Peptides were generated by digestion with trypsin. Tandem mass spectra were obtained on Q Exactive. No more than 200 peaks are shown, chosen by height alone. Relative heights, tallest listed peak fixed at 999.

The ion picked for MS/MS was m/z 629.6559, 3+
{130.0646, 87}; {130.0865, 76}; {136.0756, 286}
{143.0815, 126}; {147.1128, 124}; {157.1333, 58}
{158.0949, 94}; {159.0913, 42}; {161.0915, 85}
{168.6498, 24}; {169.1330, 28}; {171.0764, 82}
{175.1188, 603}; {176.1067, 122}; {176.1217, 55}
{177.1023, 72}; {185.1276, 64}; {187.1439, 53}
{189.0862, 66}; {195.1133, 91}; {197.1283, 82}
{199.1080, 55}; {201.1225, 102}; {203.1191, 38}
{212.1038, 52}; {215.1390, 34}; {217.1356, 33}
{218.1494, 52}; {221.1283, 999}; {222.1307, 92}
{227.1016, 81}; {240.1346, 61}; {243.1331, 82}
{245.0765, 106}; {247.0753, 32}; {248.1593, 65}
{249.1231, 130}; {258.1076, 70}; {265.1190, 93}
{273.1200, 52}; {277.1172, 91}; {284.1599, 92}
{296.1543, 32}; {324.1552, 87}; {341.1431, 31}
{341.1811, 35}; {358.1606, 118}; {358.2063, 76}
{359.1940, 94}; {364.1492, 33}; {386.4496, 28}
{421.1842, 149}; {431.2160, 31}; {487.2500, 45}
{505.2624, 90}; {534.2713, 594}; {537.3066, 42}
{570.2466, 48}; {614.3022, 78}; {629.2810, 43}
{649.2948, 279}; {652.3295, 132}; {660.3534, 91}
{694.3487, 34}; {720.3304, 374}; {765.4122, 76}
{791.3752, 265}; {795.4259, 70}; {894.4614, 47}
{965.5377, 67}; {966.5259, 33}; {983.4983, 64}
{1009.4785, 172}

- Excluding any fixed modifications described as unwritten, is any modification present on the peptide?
  No reportable modification.

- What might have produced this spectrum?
  1. STLEKTPPELAADIMDR	0.99

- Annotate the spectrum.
  161.0915 -> a2 | 171.0764 -> b2-H2O | 175.1188 -> y1 | 176.1217 -> y1+i | 189.0862 -> b2 | 258.1076 -> int AAD | 273.1200 -> y2-NH3 | 284.1599 -> b3-H2O | 324.1552 -> int PPE | 341.1811 -> int EKT-H2O | 359.1940 -> int EKT | 421.1842 -> y3 | 431.2160 -> b4 | 534.2713 -> y4 | 614.3022 -> y11^2 | 649.2948 -> y5 | 660.3534 -> b6 | 720.3304 -> y6 | 791.3752 -> y7 | 983.4983 -> b9